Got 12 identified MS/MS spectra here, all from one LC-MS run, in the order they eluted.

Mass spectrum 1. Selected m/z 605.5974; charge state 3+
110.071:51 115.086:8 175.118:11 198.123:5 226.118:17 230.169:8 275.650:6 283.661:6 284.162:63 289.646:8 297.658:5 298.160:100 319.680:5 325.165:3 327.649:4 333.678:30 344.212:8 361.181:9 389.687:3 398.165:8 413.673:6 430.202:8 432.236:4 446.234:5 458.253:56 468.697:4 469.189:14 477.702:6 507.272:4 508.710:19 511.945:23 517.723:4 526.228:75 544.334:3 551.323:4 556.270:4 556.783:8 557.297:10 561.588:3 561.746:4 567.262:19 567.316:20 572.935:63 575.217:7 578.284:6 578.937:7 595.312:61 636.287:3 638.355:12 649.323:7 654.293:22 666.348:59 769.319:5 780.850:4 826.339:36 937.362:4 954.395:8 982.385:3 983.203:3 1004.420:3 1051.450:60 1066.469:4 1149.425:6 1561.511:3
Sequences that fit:
1) [TMT6plex]-NNHAPQGDSHS[Phospho]GER: near certain
Annotated peaks: 175.118 [y1] | 361.181 [y3] | 1149.425 [y10] | 575.217 [y10++] | 344.212 [b1] | 458.253 [b2] | 595.312 [b3] | 298.160 [b3++] | 666.348 [b4] | 333.678 [b4++] | 446.234 [b6++] | 430.202 [y4-H3PO4] | 567.262 [y5-H3PO4] | 654.293 [y6-H3PO4] | 327.649 [y6-H3PO4++] | 769.319 [y7-H3PO4] | 826.339 [y8-H3PO4] | 413.673 [y8-H3PO4++] | 954.395 [y9-H3PO4] | 477.702 [y9-H3PO4++] | 1051.450 [y10-H3PO4] | 526.228 [y10-H3PO4++] | 561.746 [y11-H3PO4++] | 578.284 [b3-NH3] | 289.646 [b3-NH3++] | 649.323 [b4-NH3] | 325.165 [b4-NH3++] | 567.316 [a3] | 638.355 [a4] | 572.935 [p-H3PO4+++] | 198.123 [internal PQ-CO] | 226.118 [internal PQ] | 398.165 [internal PQGD] | 110.071 [Imm-H] | 230.169 [whole tag]

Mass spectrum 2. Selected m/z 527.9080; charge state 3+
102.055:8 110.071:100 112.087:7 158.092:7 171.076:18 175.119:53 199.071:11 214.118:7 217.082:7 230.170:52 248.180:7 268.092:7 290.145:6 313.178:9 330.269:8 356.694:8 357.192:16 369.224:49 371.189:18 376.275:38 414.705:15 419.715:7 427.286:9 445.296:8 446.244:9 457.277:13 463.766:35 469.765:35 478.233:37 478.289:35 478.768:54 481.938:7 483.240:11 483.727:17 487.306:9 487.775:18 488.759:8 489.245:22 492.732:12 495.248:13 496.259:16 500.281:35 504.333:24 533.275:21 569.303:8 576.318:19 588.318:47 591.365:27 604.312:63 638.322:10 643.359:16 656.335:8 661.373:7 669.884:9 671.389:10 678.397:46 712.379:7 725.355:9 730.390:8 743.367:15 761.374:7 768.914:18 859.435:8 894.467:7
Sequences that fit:
1) [TMT6plex]-SESAHSSS[Phospho]PIDR: very likely
2) [TMT6plex]-SESAHSS[Phospho]SPIDR: long shot
Annotated peaks under the best match: 175.119 [y1] | 290.145 [y2] | 500.281 [y4] | 446.244 [b2] | 533.275 [b3] | 604.312 [b4] | 371.189 [b5++] | 414.705 [b6++] | 158.092 [y1-NH3] | 569.303 [y5-H3PO4] | 656.335 [y6-H3PO4] | 743.367 [y7-H3PO4] | 492.732 [b8-H3PO4++] | 576.318 [a4] | 495.248 [p-H3PO4+++] | 102.055 [Imm-E] | 110.071 [Imm-H] | 112.087 [Imm-R-NH3] | 230.170 [whole tag]

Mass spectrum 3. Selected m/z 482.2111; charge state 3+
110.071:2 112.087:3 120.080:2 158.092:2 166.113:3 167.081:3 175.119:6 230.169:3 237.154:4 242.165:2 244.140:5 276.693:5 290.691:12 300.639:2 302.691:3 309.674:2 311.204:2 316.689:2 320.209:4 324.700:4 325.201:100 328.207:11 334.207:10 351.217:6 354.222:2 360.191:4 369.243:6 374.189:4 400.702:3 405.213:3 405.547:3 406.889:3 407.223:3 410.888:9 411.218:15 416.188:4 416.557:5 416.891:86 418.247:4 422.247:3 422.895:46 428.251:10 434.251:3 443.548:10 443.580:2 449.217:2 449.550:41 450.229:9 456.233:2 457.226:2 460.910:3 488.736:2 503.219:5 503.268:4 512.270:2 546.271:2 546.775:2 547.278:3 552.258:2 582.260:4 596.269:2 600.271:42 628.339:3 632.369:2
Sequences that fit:
1) [TMT6plex]-RPPS[Phospho]PSGDS[Phospho]R: near certain
Annotated peaks: 175.119 [y1] | 242.165 [b2++] | 290.691 [b3++] | 374.189 [b4++] | 552.258 [b8++] | 158.092 [y1-NH3] | 244.140 [y2-H3PO4] | 416.188 [y4-H3PO4] | 503.219 [y5-H3PO4] | 600.271 [y6-H3PO4] | 300.639 [y6-H3PO4++] | 325.201 [b4-H3PO4++] | 457.226 [b6-H2O++] | 503.268 [b8-H3PO4++] | 449.550 [p-H3PO4+++] | 112.087 [Imm-R-NH3] | 230.169 [whole tag]

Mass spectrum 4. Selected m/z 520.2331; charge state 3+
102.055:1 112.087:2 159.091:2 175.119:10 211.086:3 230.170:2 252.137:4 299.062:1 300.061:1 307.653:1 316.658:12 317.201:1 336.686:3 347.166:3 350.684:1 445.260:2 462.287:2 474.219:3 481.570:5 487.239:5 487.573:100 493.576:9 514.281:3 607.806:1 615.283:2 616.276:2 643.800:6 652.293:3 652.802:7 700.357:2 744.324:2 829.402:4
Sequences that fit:
1) [TMT6plex]-SQS[Phospho]WEERGDR: near certain
Annotated peaks: 175.119 [y1] | 347.166 [y3] | 252.137 [y4++] | 316.658 [y5++] | 474.219 [y7++] | 317.201 [b1] | 445.260 [b2] | 615.283 [y5-NH3] | 307.653 [y5-H2O++] | 744.324 [y6-NH3] | 514.281 [b3-H3PO4] | 700.357 [b4-H3PO4] | 829.402 [b5-H3PO4] | 643.800 [b9-H3PO4++] | 487.573 [p-H3PO4+++] | 102.055 [Imm-E] | 112.087 [Imm-R-NH3] | 159.091 [Imm-W] | 230.170 [whole tag]

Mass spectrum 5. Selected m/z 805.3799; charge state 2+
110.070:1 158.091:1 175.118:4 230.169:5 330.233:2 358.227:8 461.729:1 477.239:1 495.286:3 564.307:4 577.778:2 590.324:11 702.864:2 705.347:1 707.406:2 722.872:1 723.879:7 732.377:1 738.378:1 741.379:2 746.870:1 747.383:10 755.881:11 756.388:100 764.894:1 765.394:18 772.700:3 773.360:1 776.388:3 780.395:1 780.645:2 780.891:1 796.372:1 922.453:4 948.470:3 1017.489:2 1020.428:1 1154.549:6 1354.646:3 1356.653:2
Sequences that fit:
1) [TMT6plex]-QHS[Phospho]SGVDLSGSAR: near certain
Annotated peaks: 175.118 [y1] | 477.239 [y5] | 590.324 [y6] | 705.347 [y7] | 948.470 [y10] | 358.227 [b1] | 495.286 [b2] | 1020.428 [b7] | 158.091 [y1-NH3] | 1017.489 [y11-H3PO4] | 1154.549 [y12-H3PO4] | 577.778 [y12-H3PO4++] | 564.307 [b3-H3PO4] | 922.453 [b7-H3PO4] | 461.729 [b7-H3PO4++] | 330.233 [a1] | 756.388 [p-H3PO4++] | 796.372 [p-H2O++] | 110.070 [Imm-H] | 230.169 [whole tag]

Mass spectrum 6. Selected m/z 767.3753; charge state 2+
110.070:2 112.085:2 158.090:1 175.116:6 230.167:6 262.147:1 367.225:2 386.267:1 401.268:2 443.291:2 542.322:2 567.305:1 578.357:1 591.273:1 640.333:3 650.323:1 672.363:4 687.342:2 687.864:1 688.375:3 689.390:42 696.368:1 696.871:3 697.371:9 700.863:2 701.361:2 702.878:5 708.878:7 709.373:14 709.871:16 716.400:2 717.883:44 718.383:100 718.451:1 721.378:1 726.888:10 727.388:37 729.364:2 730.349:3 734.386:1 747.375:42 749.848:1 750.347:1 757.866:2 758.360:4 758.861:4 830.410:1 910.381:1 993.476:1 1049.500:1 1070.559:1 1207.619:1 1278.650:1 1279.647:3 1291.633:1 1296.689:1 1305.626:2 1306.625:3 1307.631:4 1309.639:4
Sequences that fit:
1) [TMT6plex]-GRYT[Phospho]PPYQSR: near certain
Annotated peaks: 175.116 [y1] | 262.147 [y2] | 650.323 [y5] | 747.375 [y6] | 443.291 [b2] | 158.090 [y1-NH3] | 729.364 [y6-H2O] | 730.349 [y6-NH3] | 830.410 [y7-H3PO4] | 910.381 [y7-H2O] | 993.476 [y8-H3PO4] | 689.390 [b4-H3PO4] | 578.357 [a3] | 718.383 [p-H3PO4++] | 758.360 [p-H2O++] | 758.861 [p-NH3++] | 112.085 [Imm-R-NH3] | 230.167 [whole tag]

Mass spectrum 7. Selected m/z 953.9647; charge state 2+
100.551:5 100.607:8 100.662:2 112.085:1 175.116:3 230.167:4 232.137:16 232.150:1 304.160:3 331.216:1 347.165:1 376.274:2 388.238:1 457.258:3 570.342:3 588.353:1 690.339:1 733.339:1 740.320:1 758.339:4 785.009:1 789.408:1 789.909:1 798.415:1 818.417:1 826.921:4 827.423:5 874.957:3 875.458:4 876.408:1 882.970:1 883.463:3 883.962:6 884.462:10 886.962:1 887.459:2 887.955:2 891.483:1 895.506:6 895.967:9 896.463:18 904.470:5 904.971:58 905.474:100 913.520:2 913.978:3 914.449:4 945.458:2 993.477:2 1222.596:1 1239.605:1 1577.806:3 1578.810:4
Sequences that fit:
1) [TMT6plex]-TGS[Phospho]LPLDRPGQEDGR: near certain
Annotated peaks: 175.116 [y1] | 232.137 [y2] | 347.165 [y3] | 758.339 [y7] | 914.449 [y8] | 1239.605 [y11] | 331.216 [b1] | 388.238 [b2] | 993.477 [b7] | 740.320 [y7-H2O] | 1222.596 [y11-NH3] | 457.258 [b3-H3PO4] | 570.342 [b4-H3PO4] | 895.506 [b7-H3PO4] | 1577.806 [b13-H3PO4] | 789.408 [b13-H3PO4++] | 904.971 [p-H3PO4++] | 945.458 [p-NH3++] | 112.085 [Imm-R-NH3] | 230.167 [whole tag] | 789.909 [b13-H3PO4++ isotope] | 905.474 [p-H3PO4++ isotope] | 1578.810 [b13-H3PO4 isotope]

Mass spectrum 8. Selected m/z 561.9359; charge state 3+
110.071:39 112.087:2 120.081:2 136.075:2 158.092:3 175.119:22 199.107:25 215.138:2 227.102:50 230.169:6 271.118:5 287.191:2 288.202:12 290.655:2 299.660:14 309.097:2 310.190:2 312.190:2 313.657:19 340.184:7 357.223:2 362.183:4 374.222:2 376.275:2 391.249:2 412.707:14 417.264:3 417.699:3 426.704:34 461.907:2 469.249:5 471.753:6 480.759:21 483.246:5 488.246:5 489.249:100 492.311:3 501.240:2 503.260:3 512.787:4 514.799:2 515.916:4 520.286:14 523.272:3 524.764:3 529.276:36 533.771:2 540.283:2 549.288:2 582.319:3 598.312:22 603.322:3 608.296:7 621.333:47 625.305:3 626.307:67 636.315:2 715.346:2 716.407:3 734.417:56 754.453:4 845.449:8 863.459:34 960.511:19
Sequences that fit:
1) [TMT6plex]-GSDHPEITYS[Phospho]LR: near certain
Annotated peaks: 175.119 [y1] | 288.202 [y2] | 287.191 [b1] | 374.222 [b2] | 489.249 [b3] | 626.307 [b4] | 313.657 [b4++] | 362.183 [b5++] | 426.704 [b6++] | 483.246 [b7++] | 533.771 [b8++] | 158.092 [y1-NH3] | 357.223 [y3-H3PO4] | 520.286 [y4-H3PO4] | 621.333 [y5-H3PO4] | 734.417 [y6-H3PO4] | 863.459 [y7-H3PO4] | 960.511 [y8-H3PO4] | 480.759 [y8-H3PO4++] | 549.288 [y9-H3PO4++] | 608.296 [b4-H2O] | 417.699 [b6-H2O++] | 524.764 [b8-H2O++] | 598.312 [a4] | 529.276 [p-H3PO4+++] | 199.107 [internal PE-CO] | 215.138 [internal IT] | 227.102 [internal PE] | 340.184 [internal PEI] | 110.071 [Imm-H] | 112.087 [Imm-R-NH3] | 136.075 [Imm-Y] | 230.169 [whole tag]

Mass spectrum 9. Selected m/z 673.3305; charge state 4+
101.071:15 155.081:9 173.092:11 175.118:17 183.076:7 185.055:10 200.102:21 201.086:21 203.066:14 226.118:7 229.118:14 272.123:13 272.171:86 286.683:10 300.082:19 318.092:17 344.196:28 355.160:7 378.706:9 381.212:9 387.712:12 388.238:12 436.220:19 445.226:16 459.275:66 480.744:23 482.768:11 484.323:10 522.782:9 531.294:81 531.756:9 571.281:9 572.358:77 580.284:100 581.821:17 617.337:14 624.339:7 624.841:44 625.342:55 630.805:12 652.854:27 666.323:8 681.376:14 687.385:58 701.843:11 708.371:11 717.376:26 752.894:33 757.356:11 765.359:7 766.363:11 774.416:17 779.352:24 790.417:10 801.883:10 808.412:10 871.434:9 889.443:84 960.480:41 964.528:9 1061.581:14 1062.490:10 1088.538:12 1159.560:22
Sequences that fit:
1) [TMT6plex]-SAALDSDAQAEAATPPSVPSRS[Phospho]PR: very likely
2) [TMT6plex]-SAALDSDAQAEAATPPSVPS[Phospho]RSPR: long shot
Annotated peaks under the best match: 175.118 [y1] | 272.171 [y2] | 779.352 [y6] | 531.756 [y9++] | 580.284 [y10++] | 630.805 [y11++] | 666.323 [y12++] | 701.843 [y13++] | 766.363 [y14++] | 801.883 [y15++] | 388.238 [b2] | 459.275 [b3] | 572.358 [b4] | 687.385 [b5] | 774.416 [b6] | 889.443 [b7] | 960.480 [b8] | 1088.538 [b9] | 681.376 [y6-H3PO4] | 964.528 [y9-H3PO4] | 482.768 [y9-H3PO4++] | 1061.581 [y10-H3PO4] | 531.294 [y10-H3PO4++] | 571.281 [y10-H2O++] | 581.821 [y11-H3PO4++] | 617.337 [y12-H3PO4++] | 652.854 [y13-H3PO4++] | 717.376 [y14-H3PO4++] | 757.356 [y14-H2O++] | 752.894 [y15-H3PO4++] | 871.434 [b7-H2O] | 155.081 [internal AT-H2O] | 173.092 [internal AT] | 183.076 [internal AE-H2O] | 185.055 [internal DS-H2O] | 200.102 [internal AQ] | 201.086 [internal AE] | 203.066 [internal DS] | 229.118 [internal LD] | 272.123 [internal AEA] | 300.082 [internal DSD-H2O] | 318.092 [internal DSD] | 381.212 [internal PPSV] | 624.339 [internal PSVPSR] | 101.071 [Imm-Q]

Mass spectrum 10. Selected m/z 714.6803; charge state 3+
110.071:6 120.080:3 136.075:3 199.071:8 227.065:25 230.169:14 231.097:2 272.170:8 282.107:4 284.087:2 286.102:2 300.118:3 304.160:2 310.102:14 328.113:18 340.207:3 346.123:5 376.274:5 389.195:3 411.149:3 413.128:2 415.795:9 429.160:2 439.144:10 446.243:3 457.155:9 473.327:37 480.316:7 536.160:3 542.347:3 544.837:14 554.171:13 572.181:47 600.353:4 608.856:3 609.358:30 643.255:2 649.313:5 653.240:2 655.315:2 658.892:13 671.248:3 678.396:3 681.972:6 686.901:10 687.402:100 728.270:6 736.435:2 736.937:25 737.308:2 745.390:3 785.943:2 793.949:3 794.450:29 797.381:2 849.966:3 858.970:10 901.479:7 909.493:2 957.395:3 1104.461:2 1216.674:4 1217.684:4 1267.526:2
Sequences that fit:
1) [Acetyl]-S[Phospho]DTEDVGVEEEK[TMT6plex]PK[TMT6plex]: very likely
2) [Acetyl]-SDT[Phospho]EDVGVEEEK[TMT6plex]PK[TMT6plex]: long shot
Annotated peaks under the best match: 376.274 [y1] | 473.327 [y2] | 415.795 [y3++] | 480.316 [y4++] | 544.837 [y5++] | 609.358 [y6++] | 658.892 [y7++] | 687.402 [y8++] | 736.937 [y9++] | 794.450 [y10++] | 858.970 [y11++] | 909.493 [y12++] | 600.353 [y6-H2O++] | 678.396 [y8-H2O++] | 785.943 [y10-NH3++] | 849.966 [y11-H2O++] | 227.065 [b2-H3PO4] | 328.113 [b3-H3PO4] | 457.155 [b4-H3PO4] | 572.181 [b5-H3PO4] | 671.248 [b6-H3PO4] | 728.270 [b7-H3PO4] | 231.097 [internal TE] | 346.123 [internal DTE] | 745.390 [internal EEEK[TMT6plex]] | 230.169 [whole tag]

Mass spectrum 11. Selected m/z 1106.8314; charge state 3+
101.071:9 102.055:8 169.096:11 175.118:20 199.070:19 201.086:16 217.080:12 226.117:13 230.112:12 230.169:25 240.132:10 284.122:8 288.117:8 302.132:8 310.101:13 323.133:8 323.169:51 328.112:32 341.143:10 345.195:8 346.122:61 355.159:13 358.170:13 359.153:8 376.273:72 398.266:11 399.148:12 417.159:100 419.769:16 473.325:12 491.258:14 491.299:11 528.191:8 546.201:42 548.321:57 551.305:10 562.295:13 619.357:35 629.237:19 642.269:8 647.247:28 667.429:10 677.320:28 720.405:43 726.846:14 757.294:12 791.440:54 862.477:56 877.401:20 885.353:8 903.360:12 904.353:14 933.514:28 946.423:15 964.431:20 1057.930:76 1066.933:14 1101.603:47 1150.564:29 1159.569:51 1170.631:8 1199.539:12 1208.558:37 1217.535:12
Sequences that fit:
1) [Acetyl]-SSEAETQQPPQPAADAESPSS[Phospho]PAAAATAGDK[TMT6plex]: very likely
2) [Acetyl]-SSEAETQQPPQPAADAESPS[Phospho]SPAAAATAGDK[TMT6plex]: long shot
Annotated peaks under the best match: 376.273 [y1] | 491.299 [y2] | 548.321 [y3] | 619.357 [y4] | 720.405 [y5] | 791.440 [y6] | 862.477 [y7] | 933.514 [y8] | 1101.603 [y10] | 551.305 [y10++] | 726.846 [y13++] | 1208.558 [y23++] | 217.080 [b2] | 346.122 [b3] | 417.159 [b4] | 546.201 [b5] | 647.247 [b6] | 903.360 [b8] | 1170.631 [y11-H3PO4] | 1159.569 [y23-H3PO4++] | 199.070 [b2-H2O] | 328.112 [b3-H2O] | 399.148 [b4-H2O] | 528.191 [b5-H2O] | 629.237 [b6-H2O] | 757.294 [b7-H2O] | 885.353 [b8-H2O] | 102.055 [a1] | 169.096 [internal PA] | 201.086 [internal EA] | 226.117 [internal QP] | 230.112 [internal TQ] | 240.132 [internal PAA] | 284.122 [internal AET-H2O] | 288.117 [internal SEA] | 302.132 [internal AET] | 323.169 [internal QPP] | 341.143 [internal ETQ-H2O] | 355.159 [internal PAAD] | 358.170 [internal TQQ] | 359.153 [internal ETQ] | 491.258 [internal PPQPA] | 562.295 [internal PPQPAA] | 101.071 [Imm-Q] | 230.169 [whole tag]

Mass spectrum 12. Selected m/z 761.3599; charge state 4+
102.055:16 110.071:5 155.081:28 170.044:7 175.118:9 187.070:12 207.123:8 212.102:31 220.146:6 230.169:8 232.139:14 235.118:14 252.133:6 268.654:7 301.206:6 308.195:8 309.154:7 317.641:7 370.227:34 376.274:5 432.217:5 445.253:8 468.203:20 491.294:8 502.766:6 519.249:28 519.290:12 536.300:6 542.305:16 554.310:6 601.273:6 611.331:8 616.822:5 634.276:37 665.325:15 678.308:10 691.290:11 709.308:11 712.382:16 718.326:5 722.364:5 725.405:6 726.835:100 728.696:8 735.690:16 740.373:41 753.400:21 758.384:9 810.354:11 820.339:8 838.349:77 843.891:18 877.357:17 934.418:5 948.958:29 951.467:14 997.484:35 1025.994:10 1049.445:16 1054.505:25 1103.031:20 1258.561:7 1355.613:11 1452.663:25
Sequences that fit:
1) [TMT6plex]-AS[Phospho]PSGEPGGPPLPHPPGPGGIDQDSAEGR: near certain
Annotated peaks: 175.118 [y1] | 232.139 [y2] | 432.217 [y4] | 519.249 [y5] | 634.276 [y6] | 317.641 [y6++] | 877.357 [y8] | 601.273 [y12++] | 1258.561 [y13] | 1355.613 [y14] | 678.308 [y14++] | 1452.663 [y15] | 726.835 [y15++] | 843.891 [y17++] | 948.958 [y19++] | 997.484 [y20++] | 665.325 [y20+++] | 1025.994 [y21++] | 1054.505 [y22++] | 1103.031 [y23++] | 735.690 [y23+++] | 301.206 [b1] | 468.203 [b2] | 709.308 [b5] | 838.349 [b6] | 1049.445 [b9] | 718.326 [y15-NH3++] | 370.227 [b2-H3PO4] | 554.310 [b4-H3PO4] | 611.331 [b5-H3PO4] | 740.373 [b6-H3PO4] | 820.339 [b6-H2O] | 951.467 [b9-H3PO4] | 810.354 [a6] | 155.081 [internal PG] | 187.070 [internal GE] | 207.123 [internal PH-CO] | 212.102 [internal PGG] | 235.118 [internal PH] | 252.133 [internal GPP] | 308.195 [internal PPL] | 309.154 [internal PGGP] | 445.253 [internal PLPH] | 519.290 [internal PGGPPL] | 542.305 [internal PPLPH] | 102.055 [Imm-E] | 110.071 [Imm-H] | 230.169 [whole tag]

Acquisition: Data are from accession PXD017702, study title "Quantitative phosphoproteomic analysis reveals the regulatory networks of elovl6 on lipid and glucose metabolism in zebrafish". The sample comes from Danio rerio. The sample: material: liver; extract: IMAC phosphopeptide enrichment; tmt mix: wild type and elovl6 knockout livers. Cleaved with trypsin. Measured on Q Exactive Plus (HCD).